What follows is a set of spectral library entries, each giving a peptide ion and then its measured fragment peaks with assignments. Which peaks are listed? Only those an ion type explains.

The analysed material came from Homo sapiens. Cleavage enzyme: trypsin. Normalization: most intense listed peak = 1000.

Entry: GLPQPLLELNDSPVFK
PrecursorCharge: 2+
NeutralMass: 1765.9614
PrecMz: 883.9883
data:
- [226.119, 229, "internal PQ"]
- [277.159, 62, "y2-NH3"]
- [324.227, 64, "internal PLL"]
- [396.223, 152, "b4"]
- [436.254, 62, "internal LPQP"]
- [490.305, 89, "y4"]
- [549.339, 80, "internal PQPLL"]
- [577.329, 141, "y5"]
- [606.361, 176, "b6"]
- [686.377, 100, "y12(2+)"]
- [692.359, 96, "y6"]
- [702.423, 62, "b7-NH3"]
- [719.446, 84, "b7"]
- [798.934, 503, "y14(2+)"]
- [806.407, 90, "y7"]
- [848.488, 93, "b8"]
- [1030.517, 66, "y9-H2O"]
- [1048.536, 147, "y9"]
- [1161.616, 286, "y10"]
- [1274.699, 139, "y11"]
- [1371.753, 1000, "y12"]
- [1482.788, 114, "y13-NH3"]
Match probability: 99%

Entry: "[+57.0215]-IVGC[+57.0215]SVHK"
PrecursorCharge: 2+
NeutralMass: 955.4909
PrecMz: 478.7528
data:
- [242.186, 173, "a2"]
- [266.158, 44, "y2-H2O"]
- [270.179, 26, "b2"]
- [284.171, 235, "y2"]
- [324.166, 29, "internal SVH"]
- [327.199, 25, "b3"]
- [383.240, 54, "y3"]
- [452.260, 19, "y4-H2O"]
- [470.271, 80, "y4"]
- [556.251, 15, "b5-H2O"]
- [612.291, 117, "y5-H2O"]
- [613.274, 19, "y5-NH3"]
- [630.298, 109, "y5"]
- [669.317, 94, "y6-H2O"]
- [670.292, 13, "y6-NH3"]
- [687.322, 1000, "y6"]
- [768.377, 26, "y7-H2O"]
- [786.394, 562, "y7"]
Match probability: 90%